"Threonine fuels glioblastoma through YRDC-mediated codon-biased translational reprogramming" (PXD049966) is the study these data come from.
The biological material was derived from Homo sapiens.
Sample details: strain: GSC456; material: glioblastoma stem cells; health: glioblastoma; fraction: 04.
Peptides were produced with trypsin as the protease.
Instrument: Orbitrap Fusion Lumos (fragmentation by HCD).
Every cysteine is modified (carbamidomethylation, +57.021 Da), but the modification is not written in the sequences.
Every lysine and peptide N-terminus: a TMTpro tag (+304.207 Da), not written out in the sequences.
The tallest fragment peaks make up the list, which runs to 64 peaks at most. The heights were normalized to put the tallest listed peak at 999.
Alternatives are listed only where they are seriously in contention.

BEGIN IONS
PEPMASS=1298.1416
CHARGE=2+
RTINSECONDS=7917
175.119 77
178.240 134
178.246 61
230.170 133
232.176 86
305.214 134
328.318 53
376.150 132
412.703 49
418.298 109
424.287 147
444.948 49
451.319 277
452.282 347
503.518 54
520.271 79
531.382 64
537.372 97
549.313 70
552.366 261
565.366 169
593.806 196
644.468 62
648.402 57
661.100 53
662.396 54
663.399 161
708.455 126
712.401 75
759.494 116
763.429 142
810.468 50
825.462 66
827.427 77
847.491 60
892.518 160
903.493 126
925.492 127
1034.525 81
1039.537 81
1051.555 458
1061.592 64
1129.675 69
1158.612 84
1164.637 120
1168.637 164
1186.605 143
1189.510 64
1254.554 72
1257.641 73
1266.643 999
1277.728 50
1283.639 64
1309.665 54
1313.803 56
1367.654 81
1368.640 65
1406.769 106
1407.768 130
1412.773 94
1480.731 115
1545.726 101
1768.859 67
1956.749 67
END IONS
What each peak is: y1 (175.119), intact tag (305.214), IM(ox)D internal (376.150), a1 (424.287), b1 (452.282), a2 (537.372), y4 (549.313), b2 (565.366), b3-CH4SO (648.402), y5 (662.396), b3 (712.401), b4-CH4SO (763.429), y6 (825.462), b4 (827.427), y8-NH3 (1034.525), y8 (1051.555), y9 (1164.637), b7 (1189.510), b8-CH4SO (1254.554), y10 (1277.728), y11 (1406.769), y11 13C (1407.768), b10-CH4SO (1480.731), y14 (1768.859)
Putative peptide: FIM(ox)DSCDELIPEYLNFIR
ID confidence: 0.99
Mass error: -1.3 ppm | Backbone bonds with an ion: 12 of 17 | Protein: Heat shock protein HSP 90-beta (HSP90AB1, P08238) | Position in protein: 361-378 | Observed mass: 2594.269 Da | Peptide ends: one end was not made by the enzyme | Order taken from the database: S5-D7, P11-E12, N15-I17